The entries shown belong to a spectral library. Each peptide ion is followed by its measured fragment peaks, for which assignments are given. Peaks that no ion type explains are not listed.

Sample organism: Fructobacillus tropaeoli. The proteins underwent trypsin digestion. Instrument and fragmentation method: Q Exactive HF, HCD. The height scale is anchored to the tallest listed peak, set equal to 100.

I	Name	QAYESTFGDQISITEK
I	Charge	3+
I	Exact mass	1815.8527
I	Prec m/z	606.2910
m=74.061;h=12 = y1++,
m=84.045;h=16 = imm(E-H2O),
m=84.081;h=10 = imm(K-NH3),
m=86.097;h=72 = imm(L/I),
m=88.040;h=6 = imm(D),
m=101.071;h=20 = a1,
m=102.055;h=8 = imm(E),
m=120.081;h=100 = imm(F),
m=129.102;h=10 = y1-H2O,
m=130.086;h=4 = y1-NH3,
m=136.075;h=35 = imm(Y),
m=145.060;h=4 = internal GD-CO,
m=147.112;h=14 = y1,
m=173.056;h=7 = internal GD,
m=173.128;h=7 = internal IS-CO,
m=182.092;h=4 = b2-H2O,
m=200.103;h=5 = b2,
m=201.123;h=5 = internal IS,
m=203.103;h=3 = internal TE-CO,
m=205.096;h=4 = internal FG,
m=207.112;h=8 = internal AY-CO,
m=231.096;h=3 = internal TE,
m=235.107;h=8 = internal AY,
m=244.092;h=6 = internal DQ,
m=258.145;h=8 = y2-H2O,
m=276.155;h=5 = y2,
m=293.112;h=7 = internal YE,
m=301.114;h=4 = internal GDQ,
m=320.123;h=6 = internal FGD,
m=346.137;h=6 = b3-NH3,
m=363.164;h=5 = b3,
m=377.202;h=17 = y3,
m=414.198;h=3 = internal GDQI,
m=448.179;h=4 = internal FGDQ,
m=474.197;h=3 = b4-H2O,
m=490.283;h=4 = y4,
m=492.204;h=4 = b4,
m=577.318;h=25 = y5,
m=662.277;h=4 = b6-H2O,
m=690.399;h=8 = y6
Confidence: 99%